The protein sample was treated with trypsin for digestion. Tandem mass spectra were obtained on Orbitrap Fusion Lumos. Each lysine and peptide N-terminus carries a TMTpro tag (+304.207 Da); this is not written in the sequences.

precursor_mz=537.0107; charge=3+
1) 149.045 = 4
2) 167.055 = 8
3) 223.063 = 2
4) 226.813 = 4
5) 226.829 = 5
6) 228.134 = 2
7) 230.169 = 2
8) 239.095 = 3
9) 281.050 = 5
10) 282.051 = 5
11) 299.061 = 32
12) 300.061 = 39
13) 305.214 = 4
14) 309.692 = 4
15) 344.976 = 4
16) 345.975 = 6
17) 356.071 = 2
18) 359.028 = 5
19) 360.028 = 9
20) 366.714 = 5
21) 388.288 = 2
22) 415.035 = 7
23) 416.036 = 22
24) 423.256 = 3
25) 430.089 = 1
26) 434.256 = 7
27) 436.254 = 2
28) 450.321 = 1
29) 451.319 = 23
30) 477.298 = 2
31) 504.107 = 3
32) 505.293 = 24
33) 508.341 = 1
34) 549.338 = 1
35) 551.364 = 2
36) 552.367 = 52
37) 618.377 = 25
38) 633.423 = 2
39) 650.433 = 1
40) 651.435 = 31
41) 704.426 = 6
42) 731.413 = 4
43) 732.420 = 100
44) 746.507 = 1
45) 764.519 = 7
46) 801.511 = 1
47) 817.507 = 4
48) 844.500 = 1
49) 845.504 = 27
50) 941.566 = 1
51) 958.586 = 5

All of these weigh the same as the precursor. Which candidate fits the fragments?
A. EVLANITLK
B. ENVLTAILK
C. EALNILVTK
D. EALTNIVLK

Final answer: C, EALNILVTK. b and y ions matched: 2 for A, 2 for B, 10 for C and 4 for D.

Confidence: 99%
Identified fragments: int. LN at 228.134, whole tag at 305.214, b1 at 434.256, y1 at 451.319, a2 at 477.298, b2 at 505.293, y2 at 552.367, b3 at 618.377, y3-H2O at 633.423, y3 at 651.435, a4 at 704.426, b4 at 732.420, y4-H2O at 746.507, y4 at 764.519, a5 at 817.507, b5 at 845.504, b6-NH3 at 941.566, b6 at 958.586